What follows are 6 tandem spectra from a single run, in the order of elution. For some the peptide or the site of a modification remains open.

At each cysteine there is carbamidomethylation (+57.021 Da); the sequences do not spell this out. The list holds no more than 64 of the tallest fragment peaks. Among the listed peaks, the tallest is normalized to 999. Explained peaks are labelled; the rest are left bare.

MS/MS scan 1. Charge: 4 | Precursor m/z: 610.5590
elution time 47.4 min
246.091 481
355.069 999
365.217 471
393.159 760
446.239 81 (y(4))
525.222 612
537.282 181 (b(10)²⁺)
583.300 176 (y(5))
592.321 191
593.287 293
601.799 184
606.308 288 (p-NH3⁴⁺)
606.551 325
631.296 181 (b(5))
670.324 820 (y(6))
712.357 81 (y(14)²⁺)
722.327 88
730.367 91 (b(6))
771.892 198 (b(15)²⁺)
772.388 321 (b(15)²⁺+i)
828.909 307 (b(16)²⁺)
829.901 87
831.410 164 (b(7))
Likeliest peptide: SRVCQVTGKGPVTGN[Deamidated]NISHANNK - 70%; or SRVCQVTGKGPVTGNN[Deamidated]ISHANNK - 15%

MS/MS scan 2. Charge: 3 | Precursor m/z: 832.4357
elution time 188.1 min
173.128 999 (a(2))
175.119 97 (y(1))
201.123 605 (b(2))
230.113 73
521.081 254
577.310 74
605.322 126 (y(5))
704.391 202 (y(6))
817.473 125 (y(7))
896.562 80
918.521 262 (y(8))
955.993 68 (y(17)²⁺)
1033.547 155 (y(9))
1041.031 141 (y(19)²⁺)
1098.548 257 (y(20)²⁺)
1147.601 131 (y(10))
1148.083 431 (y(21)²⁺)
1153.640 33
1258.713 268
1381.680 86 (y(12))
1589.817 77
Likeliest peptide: TVVDGIAHIHASFNN[Deamidated]TIVTITDR - 95%

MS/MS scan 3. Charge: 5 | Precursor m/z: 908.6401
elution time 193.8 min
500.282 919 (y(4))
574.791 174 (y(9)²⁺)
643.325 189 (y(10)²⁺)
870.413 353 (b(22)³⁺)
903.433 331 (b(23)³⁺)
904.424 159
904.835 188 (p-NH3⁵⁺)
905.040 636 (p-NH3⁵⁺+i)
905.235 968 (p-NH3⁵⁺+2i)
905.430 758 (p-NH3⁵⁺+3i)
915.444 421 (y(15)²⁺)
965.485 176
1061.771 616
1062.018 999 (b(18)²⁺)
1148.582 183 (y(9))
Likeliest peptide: FFGKDLQEEGEHLKVPHMGWNEVSQTIDHPLWHDIPDR at M+2 - 30%; or FFGKDLQEDGEHLKVPHM[Oxidation]GWNEVSQTIDHPLWHDIPDR - 20%; or FFGKDLQEEGEHLKVPHMGWN[Deamidated]EVSQTIDHPLWHDIPDR at M+1 - 10%

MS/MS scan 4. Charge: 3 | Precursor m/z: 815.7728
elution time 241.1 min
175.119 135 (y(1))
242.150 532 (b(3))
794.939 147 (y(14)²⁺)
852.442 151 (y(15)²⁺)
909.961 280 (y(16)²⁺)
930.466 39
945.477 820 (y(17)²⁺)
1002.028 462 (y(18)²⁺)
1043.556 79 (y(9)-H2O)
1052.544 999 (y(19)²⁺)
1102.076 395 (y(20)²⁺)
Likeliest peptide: GAIVTLADDIEATLKASEISRDR at M+1 - 90%

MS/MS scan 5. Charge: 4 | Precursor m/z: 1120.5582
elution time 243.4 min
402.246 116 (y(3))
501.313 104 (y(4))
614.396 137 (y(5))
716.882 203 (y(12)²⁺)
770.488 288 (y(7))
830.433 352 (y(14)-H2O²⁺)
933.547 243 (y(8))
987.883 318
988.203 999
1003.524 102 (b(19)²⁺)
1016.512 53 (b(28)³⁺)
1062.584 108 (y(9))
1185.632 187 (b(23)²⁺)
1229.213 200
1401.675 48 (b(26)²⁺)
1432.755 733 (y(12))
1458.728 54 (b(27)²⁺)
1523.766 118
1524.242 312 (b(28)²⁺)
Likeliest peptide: TVAGTLLN[Deamidated]KPGGYISNDRFPPGLWMDNMPSWEYGVLVQVR - 35%; or TVAGTLLNKPGGYISN[Deamidated]DRFPPGLWMDNMPSWEYGVLVQVR - 35%

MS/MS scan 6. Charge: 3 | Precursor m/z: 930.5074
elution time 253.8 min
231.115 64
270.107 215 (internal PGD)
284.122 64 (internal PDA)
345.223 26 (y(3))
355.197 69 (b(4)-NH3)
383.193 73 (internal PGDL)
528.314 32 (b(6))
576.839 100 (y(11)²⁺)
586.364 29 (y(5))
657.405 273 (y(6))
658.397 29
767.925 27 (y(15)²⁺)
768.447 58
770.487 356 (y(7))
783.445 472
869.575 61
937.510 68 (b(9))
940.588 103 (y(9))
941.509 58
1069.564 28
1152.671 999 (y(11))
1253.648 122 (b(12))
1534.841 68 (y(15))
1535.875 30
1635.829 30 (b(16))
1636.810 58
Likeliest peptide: SKGVGVYFVTQSPGDLPDAVLAQLGLR at M+2 - 90%

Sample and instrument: The origin of the sample is Pseudomonas putida KT2440. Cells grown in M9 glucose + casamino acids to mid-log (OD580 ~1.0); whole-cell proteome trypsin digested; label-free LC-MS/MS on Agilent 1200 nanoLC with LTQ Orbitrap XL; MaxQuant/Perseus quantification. The sample: strain: PaW85 (KT2440 isogenic); material: whole cells; genotype: wild type; medium: M9 glucose + casamino acids; time: mid-log phase. Proteolysis was carried out with trypsin. Note that the instrument was LTQ Orbitrap XL.